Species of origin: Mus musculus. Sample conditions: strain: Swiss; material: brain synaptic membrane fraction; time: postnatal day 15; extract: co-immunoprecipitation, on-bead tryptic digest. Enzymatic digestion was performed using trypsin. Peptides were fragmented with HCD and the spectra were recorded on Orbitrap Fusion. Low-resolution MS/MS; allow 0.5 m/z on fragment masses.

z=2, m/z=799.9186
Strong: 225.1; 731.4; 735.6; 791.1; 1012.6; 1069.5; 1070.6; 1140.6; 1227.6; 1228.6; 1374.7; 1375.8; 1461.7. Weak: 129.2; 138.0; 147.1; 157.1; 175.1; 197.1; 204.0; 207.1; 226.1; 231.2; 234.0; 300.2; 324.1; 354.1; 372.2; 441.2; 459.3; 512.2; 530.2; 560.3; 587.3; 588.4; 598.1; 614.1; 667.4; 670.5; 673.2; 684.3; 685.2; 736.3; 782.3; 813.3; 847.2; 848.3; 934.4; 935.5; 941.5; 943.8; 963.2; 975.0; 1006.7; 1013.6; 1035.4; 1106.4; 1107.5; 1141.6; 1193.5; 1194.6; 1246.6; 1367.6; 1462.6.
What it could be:
#1 HSFSAGPELLRQEK 99%
Modifications: none
Precursor error: +0.9 ppm
Matched intensity: 65%
Cleavages seen: 11 of 13
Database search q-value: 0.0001
Measured neutral mass: 1597.823 Da
Explained peaks:
y1	147.1
y4	560.3
y5	673.2
y8	1012.6
y9	1069.5
y10	1140.6
y11	1227.6
y12	1374.7
y13	1461.7
y13^2	731.4
b2	225.1
b3	372.2
b4	459.3
b5	530.2
b6	587.3
b7	684.3
b8	813.3
b2-H2O	207.1
b3-H2O	354.1
b4-H2O	441.2
b5-H2O	512.2
a2	197.1
precursor-H2O^2	791.1
y8 isotope	1013.6
y9 isotope	1070.6
y10 isotope	1141.6
y11 isotope	1228.6
y12 isotope	1375.8
y13 isotope	1462.6